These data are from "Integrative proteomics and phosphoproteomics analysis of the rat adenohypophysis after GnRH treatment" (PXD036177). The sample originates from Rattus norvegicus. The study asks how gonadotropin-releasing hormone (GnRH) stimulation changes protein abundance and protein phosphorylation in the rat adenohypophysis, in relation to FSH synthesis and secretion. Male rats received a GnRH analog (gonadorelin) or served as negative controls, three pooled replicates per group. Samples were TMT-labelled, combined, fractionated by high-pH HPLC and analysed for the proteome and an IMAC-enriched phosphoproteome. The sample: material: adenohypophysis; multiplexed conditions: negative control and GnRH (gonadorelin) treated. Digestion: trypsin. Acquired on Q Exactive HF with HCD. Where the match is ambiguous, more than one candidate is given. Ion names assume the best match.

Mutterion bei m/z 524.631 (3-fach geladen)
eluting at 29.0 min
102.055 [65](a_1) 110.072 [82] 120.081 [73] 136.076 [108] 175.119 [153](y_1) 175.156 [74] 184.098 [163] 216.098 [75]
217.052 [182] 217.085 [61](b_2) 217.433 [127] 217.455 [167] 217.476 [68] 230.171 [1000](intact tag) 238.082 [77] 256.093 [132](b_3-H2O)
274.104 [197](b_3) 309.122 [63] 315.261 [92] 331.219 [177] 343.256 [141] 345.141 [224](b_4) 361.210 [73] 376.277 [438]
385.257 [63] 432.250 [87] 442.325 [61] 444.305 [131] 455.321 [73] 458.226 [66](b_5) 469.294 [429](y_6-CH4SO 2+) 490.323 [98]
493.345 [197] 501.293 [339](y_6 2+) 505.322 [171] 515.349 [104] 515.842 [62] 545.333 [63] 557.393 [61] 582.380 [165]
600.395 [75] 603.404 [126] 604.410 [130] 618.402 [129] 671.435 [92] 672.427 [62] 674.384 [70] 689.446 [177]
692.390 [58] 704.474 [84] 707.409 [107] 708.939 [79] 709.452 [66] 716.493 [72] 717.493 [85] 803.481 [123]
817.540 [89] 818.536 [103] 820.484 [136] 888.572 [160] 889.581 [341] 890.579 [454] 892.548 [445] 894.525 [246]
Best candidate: [Acetyl]-SSGALLPK[TMT6plex]PQM[Oxidation]R (75%)
Observed mass: 1570.871 Da